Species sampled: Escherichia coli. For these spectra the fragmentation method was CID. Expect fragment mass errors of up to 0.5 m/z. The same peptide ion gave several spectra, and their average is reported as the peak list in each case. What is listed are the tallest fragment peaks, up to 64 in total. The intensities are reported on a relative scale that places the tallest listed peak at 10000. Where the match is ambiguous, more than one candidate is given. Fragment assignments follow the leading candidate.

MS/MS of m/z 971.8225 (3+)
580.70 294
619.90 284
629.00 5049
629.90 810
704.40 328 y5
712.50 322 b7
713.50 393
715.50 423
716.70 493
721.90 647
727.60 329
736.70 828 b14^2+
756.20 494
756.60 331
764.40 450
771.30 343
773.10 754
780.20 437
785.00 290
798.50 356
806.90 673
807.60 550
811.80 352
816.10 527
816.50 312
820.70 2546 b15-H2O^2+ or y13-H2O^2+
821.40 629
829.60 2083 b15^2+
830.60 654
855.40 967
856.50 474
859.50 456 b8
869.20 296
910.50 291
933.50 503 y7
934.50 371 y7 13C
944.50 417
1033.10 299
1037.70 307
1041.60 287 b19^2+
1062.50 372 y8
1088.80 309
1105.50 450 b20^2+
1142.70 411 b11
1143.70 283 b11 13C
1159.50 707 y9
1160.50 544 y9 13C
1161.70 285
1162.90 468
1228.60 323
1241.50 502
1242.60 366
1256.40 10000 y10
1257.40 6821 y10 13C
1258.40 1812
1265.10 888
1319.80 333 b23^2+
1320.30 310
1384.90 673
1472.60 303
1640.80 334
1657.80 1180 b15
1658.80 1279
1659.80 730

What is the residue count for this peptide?
25 residues in total.

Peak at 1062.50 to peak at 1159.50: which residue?
The peaks are 97.00 apart, matching proline (P) with residue mass 97.05.

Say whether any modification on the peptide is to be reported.
No reportable modification.

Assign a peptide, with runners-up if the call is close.
ARGEQVAFLGLLDTWPPETQNWQEK - confident, 99%